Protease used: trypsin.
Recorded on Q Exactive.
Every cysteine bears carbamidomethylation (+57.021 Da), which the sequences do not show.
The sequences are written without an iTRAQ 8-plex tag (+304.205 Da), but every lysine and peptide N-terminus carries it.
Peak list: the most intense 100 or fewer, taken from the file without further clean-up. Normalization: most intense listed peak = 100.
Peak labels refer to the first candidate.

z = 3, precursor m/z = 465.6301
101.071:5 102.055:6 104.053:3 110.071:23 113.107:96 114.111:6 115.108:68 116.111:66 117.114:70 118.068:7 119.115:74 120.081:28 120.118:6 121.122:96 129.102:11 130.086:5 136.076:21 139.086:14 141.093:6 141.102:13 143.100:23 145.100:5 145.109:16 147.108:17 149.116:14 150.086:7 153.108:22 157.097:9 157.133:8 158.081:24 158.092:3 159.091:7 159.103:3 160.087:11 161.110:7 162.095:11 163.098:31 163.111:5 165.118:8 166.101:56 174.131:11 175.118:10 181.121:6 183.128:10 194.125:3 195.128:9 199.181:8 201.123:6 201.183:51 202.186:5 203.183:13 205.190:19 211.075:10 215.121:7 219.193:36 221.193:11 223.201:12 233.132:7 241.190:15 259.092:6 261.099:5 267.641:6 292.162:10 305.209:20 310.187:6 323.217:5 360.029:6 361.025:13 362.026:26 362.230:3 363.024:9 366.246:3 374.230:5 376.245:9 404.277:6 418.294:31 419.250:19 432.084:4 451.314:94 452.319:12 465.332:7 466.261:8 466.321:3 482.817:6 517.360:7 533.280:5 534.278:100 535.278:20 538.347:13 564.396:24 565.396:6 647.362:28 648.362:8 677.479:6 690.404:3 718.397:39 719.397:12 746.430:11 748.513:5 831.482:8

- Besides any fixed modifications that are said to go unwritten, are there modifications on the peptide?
  No, nothing to report.

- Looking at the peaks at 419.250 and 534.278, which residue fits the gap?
  Difference 115.028, in line with aspartate (D) (residue mass 115.027).

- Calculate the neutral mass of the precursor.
  Result 1393.868 Da; calc: (m/z − 1.00728) × 3.

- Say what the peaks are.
  451.314 y1, 564.396 y2, 677.479 y3, 748.513 y4, 419.250 b1, 534.278 b2, 647.362 b3, 718.397 b4, 831.482 b5, 366.246 y4-NH3^2, 690.404 a4, 305.209 tag ion, 113.107 reporter, 114.111 reporter, 115.108 reporter, 116.111 reporter, 117.114 reporter, 119.115 reporter, 120.118 reporter, 121.122 reporter, 452.319 y1 M+1, 535.278 b2 M+1, 565.396 y2 M+1, 648.362 b3 M+1, 719.397 b4 M+1

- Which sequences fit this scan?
  NDIALIK
Chance of being right: 95%

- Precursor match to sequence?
  The theoretical value, m/z 465.6324, yields a relative error of -5.0 ppm.

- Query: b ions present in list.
  b1, b2, b3, b4 and b5.

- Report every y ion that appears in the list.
  y1, y2, y3 and y4.

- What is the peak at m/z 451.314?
  The identity of the m/z 451.314 peak is y1: the last residue (K), charge 1+.